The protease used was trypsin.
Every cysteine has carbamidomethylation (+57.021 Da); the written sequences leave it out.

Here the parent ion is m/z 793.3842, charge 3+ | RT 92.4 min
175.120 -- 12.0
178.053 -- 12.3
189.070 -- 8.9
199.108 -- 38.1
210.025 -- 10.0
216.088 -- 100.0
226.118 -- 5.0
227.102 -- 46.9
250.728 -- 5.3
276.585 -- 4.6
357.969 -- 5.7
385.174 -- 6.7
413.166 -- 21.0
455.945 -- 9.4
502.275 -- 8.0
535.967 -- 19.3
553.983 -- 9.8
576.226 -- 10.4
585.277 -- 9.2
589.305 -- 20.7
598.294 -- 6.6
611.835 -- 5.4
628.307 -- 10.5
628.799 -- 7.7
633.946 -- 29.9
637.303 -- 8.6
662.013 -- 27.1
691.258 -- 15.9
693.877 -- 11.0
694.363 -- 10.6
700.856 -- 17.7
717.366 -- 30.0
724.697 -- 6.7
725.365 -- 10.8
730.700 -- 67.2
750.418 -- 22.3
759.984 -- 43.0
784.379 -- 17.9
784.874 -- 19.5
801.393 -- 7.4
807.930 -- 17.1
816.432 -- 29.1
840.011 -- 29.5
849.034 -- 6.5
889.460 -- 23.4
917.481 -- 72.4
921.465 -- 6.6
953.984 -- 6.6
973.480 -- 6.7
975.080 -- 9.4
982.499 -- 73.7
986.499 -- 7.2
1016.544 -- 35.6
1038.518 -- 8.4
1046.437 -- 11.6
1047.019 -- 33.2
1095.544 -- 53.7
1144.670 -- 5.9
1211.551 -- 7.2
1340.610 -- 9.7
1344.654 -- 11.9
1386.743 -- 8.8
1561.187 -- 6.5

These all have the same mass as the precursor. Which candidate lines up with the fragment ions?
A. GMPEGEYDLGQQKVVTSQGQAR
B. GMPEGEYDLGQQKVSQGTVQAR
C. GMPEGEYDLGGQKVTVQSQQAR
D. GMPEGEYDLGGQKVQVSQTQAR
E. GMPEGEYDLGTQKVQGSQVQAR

Final answer: C, GMPEGEYDLGGQKVTVQSQQAR. Per candidate, the matched b and y ions number 11 for A, 11 for B, 17 for C, 13 for D and 11 for E.

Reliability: 99%
Explained peaks: 175.120: y(1)+, 189.070: b(2)+, 413.166: PEGE internal, 502.275: y(4)+, 589.305: y(5)+, 691.258: PEGEYD internal, 693.877: y(13)++, 717.366: y(6)+, 730.700: y(20)+++, 750.418: y(14)++, 807.930: y(15)++, 816.432: y(7)+, 889.460: y(16)++, 917.481: y(8)+, 953.984: y(17)++, 973.480: y(18)-H2O++, 982.499: y(18)++, 1016.544: y(9)+, 1047.019: y(19)++, 1095.544: y(20)++, 1386.743: y(13)+